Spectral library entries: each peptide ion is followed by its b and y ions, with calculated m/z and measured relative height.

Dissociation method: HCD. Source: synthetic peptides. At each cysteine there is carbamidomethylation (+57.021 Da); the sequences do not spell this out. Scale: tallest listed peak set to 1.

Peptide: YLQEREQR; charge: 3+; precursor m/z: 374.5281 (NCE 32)
175.12,0.597 (y1)
294.66,0.171 (y4 2+)
303.18,0.292 (y2)
359.19,0.122 (y5 2+)
423.21,0.668 (y6 2+)
432.22,0.143 (y3)
479.76,1.000 (y7 2+)

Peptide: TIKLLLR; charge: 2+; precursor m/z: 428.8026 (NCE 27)
175.12,0.070 (y1)
215.14,0.221 (b2)
288.20,0.048 (y2)
321.74,0.751 (y5 2+)
343.23,0.020 (b3)
378.28,0.117 (y6 2+)
401.29,0.221 (y3)
456.32,0.059 (b4)
514.37,0.549 (y4)
569.40,0.013 (b5)
642.47,1.000 (y5)
682.49,0.008 (b6)
755.55,0.015 (y6)

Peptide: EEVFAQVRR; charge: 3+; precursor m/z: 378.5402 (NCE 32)
166.11,0.001 (y2 2+)
175.12,0.161 (y1)
215.65,0.009 (y3 2+)
259.09,0.024 (b2)
279.68,0.057 (y4 2+)
315.20,0.417 (y5 2+)
331.22,0.012 (y2)
388.73,1.000 (y6 2+)
430.29,0.022 (y3)
438.26,0.379 (y7 2+)
502.79,0.039 (y8 2+)
558.35,0.026 (y4)
629.38,0.041 (y5)
776.45,0.012 (y6)

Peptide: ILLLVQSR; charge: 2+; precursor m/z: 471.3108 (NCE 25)
175.12,0.015 (y1)
227.18,0.615 (b2)
245.14,0.006 (y4 2+)
262.15,0.024 (y2)
301.68,0.008 (y5 2+)
340.26,0.188 (b3)
358.23,0.066 (y6 2+)
390.21,0.103 (y3)
414.77,0.024 (y7 2+)
453.34,0.027 (b4)
489.28,0.369 (y4)
552.41,0.009 (b5)
602.36,0.434 (y5)
680.47,0.002 (b6)
715.45,1.000 (y6)
828.53,0.128 (y7)

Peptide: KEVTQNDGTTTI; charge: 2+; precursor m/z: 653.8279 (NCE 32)
132.10,0.263 (y1)
233.15,1.000 (y2)
258.14,0.091 (b2)
334.20,0.099 (y3)
357.21,0.322 (b3)
408.20,0.038 (b7 2+)
436.71,0.045 (b8 2+)
458.26,0.136 (b4)
487.23,0.038 (b9 2+)
586.32,0.160 (b5)
588.28,0.024 (b11 2+)
700.36,0.081 (b6)
815.39,0.210 (b7)
872.41,0.181 (b8)
973.46,0.306 (b9)
1074.51,0.242 (b10)
1175.55,0.054 (b11)

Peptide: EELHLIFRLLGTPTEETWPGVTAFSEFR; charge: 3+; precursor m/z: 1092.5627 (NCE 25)
509.24,0.063 (b4)
555.78,0.204 (y10 2+)
622.32,0.066 (b5)
632.87,0.034 (b10 2+)
648.82,0.077 (y11 2+)
711.91,0.090 (b12 2+)
735.40,0.070 (b6)
857.42,0.104 (y7)
875.48,0.036 (b15 2+)
927.44,0.092 (y16 2+)
940.00,0.127 (b16 2+)
990.53,0.262 (b17 2+)
1006.47,0.032 (y18 2+)
1013.51,0.085 (y9)
1083.57,0.393 (b18 2+)
1110.56,1.000 (y10)
1151.66,0.038 (b9)
1210.14,0.027 (b21 2+)
1264.74,0.079 (b10)
1271.14,0.064 (y22 2+)
1296.64,0.100 (y11)
1327.68,0.088 (y23 2+)
1384.23,0.071 (y24 2+)
1397.68,0.102 (y12)
1422.81,0.109 (b12)

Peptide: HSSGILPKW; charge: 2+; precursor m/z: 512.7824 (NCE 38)
205.10,0.162 (y1)
225.10,0.494 (b2)
298.16,0.006 (b6 2+)
312.13,0.039 (b3)
333.19,0.283 (y2)
369.15,0.231 (b4)
410.74,0.016 (b8 2+)
430.24,0.474 (y3)
482.24,1.000 (b5)
543.33,0.055 (y4)
595.32,0.727 (b6)
692.37,0.017 (b7)
800.47,0.027 (y7)
820.47,0.013 (b8)
887.50,0.030 (y8)

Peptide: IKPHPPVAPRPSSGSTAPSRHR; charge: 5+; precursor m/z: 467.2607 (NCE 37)
175.12,0.315 (y1)
242.19,0.027 (b2)
312.18,0.050 (y2)
326.69,0.062 (y5 2+)
362.20,0.029 (y6 2+)
365.23,0.060 (b10 3+)
476.30,0.048 (b4)
498.26,0.097 (y14 3+)
521.94,0.178 (y15 3+)
554.96,0.131 (y16 3+)
571.79,0.031 (y11 2+)
587.32,0.927 (y17 3+)
619.67,1.000 (y18 3+)
652.36,0.038 (y5)
746.89,0.041 (y14 2+)
782.41,0.056 (y15 2+)
824.45,0.040 (y7)
831.94,0.045 (y16 2+)
880.47,0.205 (y17 2+)
929.00,0.030 (y18 2+)